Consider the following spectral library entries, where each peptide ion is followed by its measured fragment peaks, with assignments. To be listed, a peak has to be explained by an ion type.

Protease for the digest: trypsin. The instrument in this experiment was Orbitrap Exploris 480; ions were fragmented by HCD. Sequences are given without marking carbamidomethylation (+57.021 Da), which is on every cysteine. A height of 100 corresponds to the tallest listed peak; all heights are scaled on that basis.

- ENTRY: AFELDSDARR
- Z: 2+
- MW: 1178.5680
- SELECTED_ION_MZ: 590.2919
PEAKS
191.119, 100 a2; 302.664, 85 y5(2+); 219.114, 81 b2; 175.120, 55 y1; 120.082, 48 imm F;
348.158, 37 b3; 416.720, 35 y7(2+); 702.321, 34 y6-NH3; 554.776, 34 y9(2+); 815.408, 32 y7-NH3;
402.260, 27 y3; 944.449, 27 y8-NH3; 481.242, 25 y8(2+); 277.120, 15 int(FE); 587.293, 15 y5-NH3;
604.321, 15 y5; 581.290, 13 precursor-H2O(2+); 719.348, 13 y6; 586.309, 11 y5-H2O; 1005.469, 10 b9;
385.233, 10 y3-NH3; 701.338, 10 y6-H2O; 832.436, 9 y7; 360.177, 9 y6(2+); 472.235, 8 y8-H2O(2+);
943.463, 7 y8-H2O; 814.421, 7 y7-H2O; 961.476, 7 y8; 249.125, 7 int(FE-CO); 500.262, 6 y4-NH3;
576.269, 6 b5; 977.477, 4 a9; 430.206, 4 int(SDAR); 293.658, 4 y5-H2O(2+); 320.162, 4 a3;
517.287, 3 y4
$$$$
Estimated confidence: 0.99